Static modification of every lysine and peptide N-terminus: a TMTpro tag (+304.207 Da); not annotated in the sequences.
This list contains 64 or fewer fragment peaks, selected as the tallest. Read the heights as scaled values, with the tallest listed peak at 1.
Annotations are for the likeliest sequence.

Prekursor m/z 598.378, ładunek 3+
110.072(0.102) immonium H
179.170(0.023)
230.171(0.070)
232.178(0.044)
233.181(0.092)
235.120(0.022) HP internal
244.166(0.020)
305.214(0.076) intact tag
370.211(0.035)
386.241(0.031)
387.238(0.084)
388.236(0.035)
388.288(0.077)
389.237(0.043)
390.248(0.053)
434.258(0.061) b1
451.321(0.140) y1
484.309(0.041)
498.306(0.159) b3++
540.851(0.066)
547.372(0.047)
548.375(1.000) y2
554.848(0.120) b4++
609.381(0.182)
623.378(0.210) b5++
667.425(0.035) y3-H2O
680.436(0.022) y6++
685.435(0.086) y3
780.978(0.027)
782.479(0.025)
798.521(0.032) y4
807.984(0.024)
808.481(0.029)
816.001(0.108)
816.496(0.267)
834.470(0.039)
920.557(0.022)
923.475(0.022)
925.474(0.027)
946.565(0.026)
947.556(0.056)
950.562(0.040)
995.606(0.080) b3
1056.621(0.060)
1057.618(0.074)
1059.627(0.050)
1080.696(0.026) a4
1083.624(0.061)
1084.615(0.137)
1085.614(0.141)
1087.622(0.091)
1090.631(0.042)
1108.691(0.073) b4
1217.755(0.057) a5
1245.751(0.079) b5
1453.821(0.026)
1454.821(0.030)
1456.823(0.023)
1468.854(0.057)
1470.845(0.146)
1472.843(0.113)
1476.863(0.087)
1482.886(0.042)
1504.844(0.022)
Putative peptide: EKELHPK [99%]
Modifications: only the fixed ones
Formula: C63[13C]21H140N14[15N]6O21
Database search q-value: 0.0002
Stretches of unproven order: K2-E3

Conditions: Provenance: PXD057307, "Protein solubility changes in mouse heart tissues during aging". Sample from Mus musculus. Conditions of this sample: material: heart tissue; fraction: 40. The digestion used trypsin. Instrument used: Q Exactive HF. Fragmentation used: HCD.